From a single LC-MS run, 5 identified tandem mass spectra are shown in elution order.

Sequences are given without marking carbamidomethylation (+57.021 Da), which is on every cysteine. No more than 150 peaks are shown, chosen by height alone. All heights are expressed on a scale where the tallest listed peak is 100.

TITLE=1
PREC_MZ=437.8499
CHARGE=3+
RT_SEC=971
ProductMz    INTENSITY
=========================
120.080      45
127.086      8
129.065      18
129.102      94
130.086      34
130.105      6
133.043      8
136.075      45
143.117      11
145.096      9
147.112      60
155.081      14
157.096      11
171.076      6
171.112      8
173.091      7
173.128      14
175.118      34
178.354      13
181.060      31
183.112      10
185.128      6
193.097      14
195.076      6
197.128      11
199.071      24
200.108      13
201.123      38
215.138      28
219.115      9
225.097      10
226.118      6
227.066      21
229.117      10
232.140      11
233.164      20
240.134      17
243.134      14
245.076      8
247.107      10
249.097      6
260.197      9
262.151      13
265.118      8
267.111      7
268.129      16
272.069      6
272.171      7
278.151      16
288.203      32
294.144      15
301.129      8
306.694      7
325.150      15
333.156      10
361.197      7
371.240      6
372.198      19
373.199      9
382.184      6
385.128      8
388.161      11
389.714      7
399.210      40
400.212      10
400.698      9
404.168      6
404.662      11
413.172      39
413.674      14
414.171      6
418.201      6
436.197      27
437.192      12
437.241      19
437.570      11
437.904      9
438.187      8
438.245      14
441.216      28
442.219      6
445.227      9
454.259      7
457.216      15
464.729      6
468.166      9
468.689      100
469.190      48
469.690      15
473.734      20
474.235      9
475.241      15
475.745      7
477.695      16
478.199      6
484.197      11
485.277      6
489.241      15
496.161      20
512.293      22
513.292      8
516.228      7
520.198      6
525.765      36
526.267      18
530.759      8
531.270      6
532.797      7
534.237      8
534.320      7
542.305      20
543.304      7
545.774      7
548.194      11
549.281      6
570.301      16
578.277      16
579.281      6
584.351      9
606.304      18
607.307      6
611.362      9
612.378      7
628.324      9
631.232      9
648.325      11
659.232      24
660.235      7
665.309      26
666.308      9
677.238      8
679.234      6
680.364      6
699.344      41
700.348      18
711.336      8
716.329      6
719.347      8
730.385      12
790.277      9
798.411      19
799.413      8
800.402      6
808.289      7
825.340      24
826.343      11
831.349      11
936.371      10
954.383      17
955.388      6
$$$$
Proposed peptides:
#1 EDLECSHYMK, firm
Cleavages seen: 8 of 9
Precursor neutral mass: 1310.528 Da
Order taken from the database: E1-D2
Fragment ions: [(468.689, "y7-H2O 2+"), (129.102, "y1-H2O"), (147.112, "y1"), (469.190, "y7-H2O 2+ isotope"), (136.075, "Y immonium"), (413.172, "y6 2+"), (130.086, "y1-NH3"), (441.216, "y3"), (665.309, "y5"), (825.340, "y6"), (227.066, "b2-H2O"), (954.383, "y7"), (578.277, "y4"), (477.695, "y7 2+"), (278.151, "y2"), (469.690, "y7-H2O 2+ 2nd isotope"), (413.674, "y6 2+ isotope"), (826.343, "y6 isotope"), (548.194, "int CSHY"), (404.662, "y6-NH3 2+"), (388.161, "int SHY"), (936.371, "y7-H2O"), (333.156, "y5 2+"), (666.308, "y5 isotope"), (133.043, "C(cam) immonium"), (245.076, "b2"), (534.237, "y8 2+"), (385.128, "int CSH"), (955.388, "y7 isotope"), (404.168, "y6-H2O 2+"), (442.219, "y3 isotope"), (130.105, "y1-H2O isotope"), (579.281, "y4 isotope"), (478.199, "y7 2+ isotope")]

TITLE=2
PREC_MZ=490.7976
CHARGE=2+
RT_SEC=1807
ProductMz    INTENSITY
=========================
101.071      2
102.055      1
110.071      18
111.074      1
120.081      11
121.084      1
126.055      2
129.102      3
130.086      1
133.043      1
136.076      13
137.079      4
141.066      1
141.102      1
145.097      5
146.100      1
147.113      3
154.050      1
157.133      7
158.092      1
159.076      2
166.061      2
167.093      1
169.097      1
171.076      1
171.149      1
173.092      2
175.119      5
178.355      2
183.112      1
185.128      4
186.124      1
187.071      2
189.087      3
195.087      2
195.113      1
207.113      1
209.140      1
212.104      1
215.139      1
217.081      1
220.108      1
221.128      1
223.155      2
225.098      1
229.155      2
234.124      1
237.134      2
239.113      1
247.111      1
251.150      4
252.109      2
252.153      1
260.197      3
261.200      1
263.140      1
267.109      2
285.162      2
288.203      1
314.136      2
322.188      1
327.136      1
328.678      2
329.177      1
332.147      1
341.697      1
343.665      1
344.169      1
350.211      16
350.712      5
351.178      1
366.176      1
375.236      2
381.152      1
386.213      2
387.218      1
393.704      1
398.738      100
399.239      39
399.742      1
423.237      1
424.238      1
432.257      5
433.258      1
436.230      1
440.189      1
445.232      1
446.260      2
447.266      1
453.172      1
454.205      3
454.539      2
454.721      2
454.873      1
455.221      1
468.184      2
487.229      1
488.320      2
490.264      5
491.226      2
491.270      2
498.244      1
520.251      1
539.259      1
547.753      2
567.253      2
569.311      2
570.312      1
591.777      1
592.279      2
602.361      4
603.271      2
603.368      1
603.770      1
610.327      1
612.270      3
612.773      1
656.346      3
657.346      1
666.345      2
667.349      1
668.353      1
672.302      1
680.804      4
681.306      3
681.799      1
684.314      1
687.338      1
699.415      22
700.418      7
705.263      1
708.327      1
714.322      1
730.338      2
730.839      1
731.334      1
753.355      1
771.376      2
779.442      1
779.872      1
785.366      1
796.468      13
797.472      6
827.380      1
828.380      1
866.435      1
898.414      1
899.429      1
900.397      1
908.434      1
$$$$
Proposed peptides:
#1 LAPPNLTVR, firm
Cleavages seen: 6 of 8
Precursor neutral mass: 979.581 Da
Order taken from the database: L1-A2, T7-V8
Fragment ions: [(398.738, "y7 2+"), (399.239, "y7 2+ isotope"), (699.415, "y6"), (350.211, "y6 2+"), (796.468, "y7"), (157.133, "a2"), (700.418, "y6 isotope"), (797.472, "y7 isotope"), (175.119, "y1"), (350.712, "y6 2+ isotope"), (185.128, "b2"), (602.361, "y5"), (375.236, "y3"), (488.320, "y4"), (215.139, "int LT"), (341.697, "y6-NH3 2+"), (212.104, "int PN"), (779.442, "y7-NH3"), (158.092, "y1-NH3"), (603.368, "y5 isotope"), (141.102, "int AP-CO"), (195.113, "int PP"), (399.742, "y7 2+ 2nd isotope"), (169.097, "int AP")]

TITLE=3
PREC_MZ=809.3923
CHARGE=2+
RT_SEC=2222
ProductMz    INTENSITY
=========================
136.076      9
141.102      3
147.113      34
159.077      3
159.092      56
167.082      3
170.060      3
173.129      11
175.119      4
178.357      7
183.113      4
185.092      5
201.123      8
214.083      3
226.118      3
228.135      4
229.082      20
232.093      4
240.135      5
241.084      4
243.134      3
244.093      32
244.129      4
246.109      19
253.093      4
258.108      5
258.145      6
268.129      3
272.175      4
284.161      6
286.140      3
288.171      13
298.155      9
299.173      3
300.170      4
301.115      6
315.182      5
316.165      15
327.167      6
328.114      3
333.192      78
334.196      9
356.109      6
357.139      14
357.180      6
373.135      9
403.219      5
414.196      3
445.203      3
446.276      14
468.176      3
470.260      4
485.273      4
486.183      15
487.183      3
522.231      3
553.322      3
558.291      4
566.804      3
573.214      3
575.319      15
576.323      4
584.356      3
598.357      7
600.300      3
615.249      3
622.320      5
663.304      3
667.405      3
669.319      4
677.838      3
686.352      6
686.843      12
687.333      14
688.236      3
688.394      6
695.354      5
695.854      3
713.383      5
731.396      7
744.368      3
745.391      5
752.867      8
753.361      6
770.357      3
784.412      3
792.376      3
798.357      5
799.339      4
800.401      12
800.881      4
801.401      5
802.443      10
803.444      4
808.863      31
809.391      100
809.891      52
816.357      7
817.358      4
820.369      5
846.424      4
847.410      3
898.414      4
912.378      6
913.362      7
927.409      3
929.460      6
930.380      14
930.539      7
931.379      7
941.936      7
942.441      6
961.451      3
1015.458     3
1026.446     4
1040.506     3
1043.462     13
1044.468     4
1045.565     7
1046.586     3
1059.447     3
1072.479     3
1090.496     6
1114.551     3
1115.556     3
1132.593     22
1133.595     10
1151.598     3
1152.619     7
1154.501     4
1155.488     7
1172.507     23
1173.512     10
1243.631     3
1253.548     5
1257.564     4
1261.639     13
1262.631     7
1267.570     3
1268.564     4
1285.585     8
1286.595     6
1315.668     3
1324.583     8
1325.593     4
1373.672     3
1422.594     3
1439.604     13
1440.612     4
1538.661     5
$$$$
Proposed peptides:
#1 (ac)-ADQESDKNIEIWK, firm
Cleavages seen: 12 of 12
Precursor neutral mass: 1616.770 Da
Order taken from the database: none
Fragment ions: [(809.391, "prec 2+"), (333.192, "y2"), (159.092, "W immonium"), (809.891, "prec 2+ isotope"), (147.113, "y1"), (244.093, "int DQ"), (1172.507, "b10"), (1132.593, "y9"), (229.082, "b2"), (316.165, "y2-NH3"), (486.183, "b4"), (575.319, "y4"), (446.276, "y3"), (357.139, "b3"), (930.380, "b8"), (1043.462, "b9"), (1261.639, "y10"), (686.843, "y11-NH3 2+"), (802.443, "y6"), (1173.512, "b10 isotope"), (1133.595, "y9 isotope"), (334.196, "y2 isotope"), (373.135, "int DQE"), (1285.585, "b11"), (752.867, "y12 2+"), (1045.565, "y8"), (1155.488, "b10-NH3"), (1262.631, "y10 isotope"), (931.379, "b8 isotope"), (930.539, "y7"), (357.180, "int NIE"), (912.378, "b8-H2O"), (686.352, "y11-H2O 2+"), (1286.595, "b11 isotope"), (315.182, "y2-H2O"), (695.354, "y11 2+"), (258.108, "int QE"), (622.320, "y10-H2O 2+"), (558.291, "y4-NH3"), (1154.501, "b10-H2O"), (1044.468, "b9 isotope"), (300.170, "int IW"), (1268.564, "b11-NH3"), (470.260, "int NIEI"), (244.129, "int DK"), (272.175, "int IW-CO"), (803.444, "y6 isotope"), (228.135, "int NI"), (800.881, "prec-NH3 2+"), (485.273, "int KNIE"), (576.323, "y4 isotope"), (1026.446, "b9-NH3"), (1267.570, "b11-H2O"), (1243.631, "y10-H2O"), (243.134, "int IE"), (695.854, "y11 2+ isotope"), (688.236, "b6"), (487.183, "b4 isotope"), (445.203, "int SDKN"), (468.176, "b4-H2O"), (573.214, "b5"), (522.231, "b9 2+"), (566.804, "y9 2+")]

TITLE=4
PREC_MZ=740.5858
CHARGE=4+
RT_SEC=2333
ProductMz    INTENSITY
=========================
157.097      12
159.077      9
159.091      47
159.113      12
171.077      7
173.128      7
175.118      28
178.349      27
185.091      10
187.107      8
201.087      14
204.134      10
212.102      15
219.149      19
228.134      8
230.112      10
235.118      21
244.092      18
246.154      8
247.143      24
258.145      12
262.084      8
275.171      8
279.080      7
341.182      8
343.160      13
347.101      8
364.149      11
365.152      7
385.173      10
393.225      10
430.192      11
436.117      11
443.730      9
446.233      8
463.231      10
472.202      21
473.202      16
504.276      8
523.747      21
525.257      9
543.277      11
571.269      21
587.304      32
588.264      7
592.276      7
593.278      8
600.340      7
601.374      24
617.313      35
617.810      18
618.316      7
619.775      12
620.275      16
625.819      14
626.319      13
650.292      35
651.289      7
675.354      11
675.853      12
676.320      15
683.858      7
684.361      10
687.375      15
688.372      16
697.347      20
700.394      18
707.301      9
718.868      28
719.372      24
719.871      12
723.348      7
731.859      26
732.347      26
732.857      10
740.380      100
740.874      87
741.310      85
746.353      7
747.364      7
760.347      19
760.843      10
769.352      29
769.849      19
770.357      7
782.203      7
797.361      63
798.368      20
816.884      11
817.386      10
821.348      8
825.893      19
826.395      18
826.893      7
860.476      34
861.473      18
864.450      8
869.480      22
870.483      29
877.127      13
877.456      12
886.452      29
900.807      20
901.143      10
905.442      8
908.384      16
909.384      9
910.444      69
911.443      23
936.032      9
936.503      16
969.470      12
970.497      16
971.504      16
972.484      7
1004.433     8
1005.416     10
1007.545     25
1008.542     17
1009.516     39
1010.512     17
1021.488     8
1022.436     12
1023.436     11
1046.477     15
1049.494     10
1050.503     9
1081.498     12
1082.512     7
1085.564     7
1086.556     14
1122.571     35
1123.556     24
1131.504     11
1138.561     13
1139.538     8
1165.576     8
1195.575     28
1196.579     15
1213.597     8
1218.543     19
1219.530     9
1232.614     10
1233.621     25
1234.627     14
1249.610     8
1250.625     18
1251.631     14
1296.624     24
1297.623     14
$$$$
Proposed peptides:
#1 EAVPHPDDRVEYELWTNSNDECGVK, good
Cleavages seen: 10 of 24
Precursor neutral mass: 2958.314 Da
Order taken from the database: E1-A2, V3-D7, D8-E13, W15-T16, C22-K25
Fragment ions: [(159.091, "W immonium"), (769.352, "b13 2+"), (825.893, "b14 2+"), (760.347, "b13-H2O 2+"), (769.849, "b13 2+ isotope"), (826.395, "b14 2+ isotope"), (908.384, "y8"), (201.087, "b2"), (1022.436, "y9"), (969.470, "b16 2+"), (816.884, "b14-H2O 2+"), (1023.436, "y9 isotope"), (1005.416, "y9-NH3"), (817.386, "b14-H2O 2+ isotope"), (463.231, "y4"), (760.843, "b13-H2O 2+ isotope"), (707.301, "y6"), (909.384, "y8 isotope"), (821.348, "y7"), (1004.433, "y9-H2O"), (746.353, "b7"), (592.276, "y5"), (826.893, "b14 2+ 2nd isotope"), (770.357, "b13 2+ 2nd isotope")]
Probably co-isolated: SPTGEVIFGGETMR, charge 2, m/z 740.86; its peaks: y1 175.118, b2 185.091, b4 343.160, b5 472.202, y6 650.292, b7 684.361, y7 797.361, y8 910.444, y9 1009.516, y10 1138.561, y11 1195.575, y12 1296.624

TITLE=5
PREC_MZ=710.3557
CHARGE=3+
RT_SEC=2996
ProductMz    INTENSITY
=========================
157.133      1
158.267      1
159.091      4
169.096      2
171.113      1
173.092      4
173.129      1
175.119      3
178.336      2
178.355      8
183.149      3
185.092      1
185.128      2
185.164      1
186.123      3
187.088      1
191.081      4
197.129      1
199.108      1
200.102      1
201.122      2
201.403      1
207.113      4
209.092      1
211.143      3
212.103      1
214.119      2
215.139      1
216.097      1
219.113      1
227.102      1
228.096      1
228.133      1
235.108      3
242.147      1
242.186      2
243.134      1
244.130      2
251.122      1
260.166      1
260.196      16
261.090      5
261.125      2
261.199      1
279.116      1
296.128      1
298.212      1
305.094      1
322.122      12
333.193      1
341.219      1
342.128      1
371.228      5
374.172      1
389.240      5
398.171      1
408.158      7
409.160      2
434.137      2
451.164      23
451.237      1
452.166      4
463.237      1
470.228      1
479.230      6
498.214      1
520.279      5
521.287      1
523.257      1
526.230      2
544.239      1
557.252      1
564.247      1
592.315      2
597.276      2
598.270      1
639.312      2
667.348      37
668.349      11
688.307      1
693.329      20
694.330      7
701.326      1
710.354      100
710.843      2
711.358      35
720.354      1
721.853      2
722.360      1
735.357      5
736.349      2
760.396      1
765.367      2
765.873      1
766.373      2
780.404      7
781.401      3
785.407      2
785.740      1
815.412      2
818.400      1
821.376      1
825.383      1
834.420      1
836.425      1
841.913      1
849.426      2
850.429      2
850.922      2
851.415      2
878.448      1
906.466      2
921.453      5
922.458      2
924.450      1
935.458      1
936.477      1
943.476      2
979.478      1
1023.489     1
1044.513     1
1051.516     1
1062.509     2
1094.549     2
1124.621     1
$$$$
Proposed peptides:
#1 TAAWAVSPNHGIVFDETWK, good
Cleavages seen: 9 of 18
Precursor neutral mass: 2128.045 Da
Order taken from the database: T1-A2, A5-V6, P8-H10, G11-I12, F14-T17, W18-K19
Fragment ions: [(710.354, "prec 3+"), (159.091, "W immonium"), (173.092, "b2"), (765.367, "y13 2+"), (850.429, "y15 2+"), (721.853, "y12 2+"), (943.476, "y16 2+"), (244.130, "b3"), (1094.549, "y9"), (924.450, "y7"), (722.360, "y12 2+ isotope"), (765.873, "y13 2+ isotope"), (841.913, "y15-NH3 2+"), (825.383, "y6"), (333.193, "y2")]

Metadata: The sample is from Arabidopsis thaliana. Sample details: material: whole seedlings; time: 11 days old. Proteolytic enzyme: trypsin. Mass spectrometer: Orbitrap Fusion Lumos. Fragmentation method: HCD.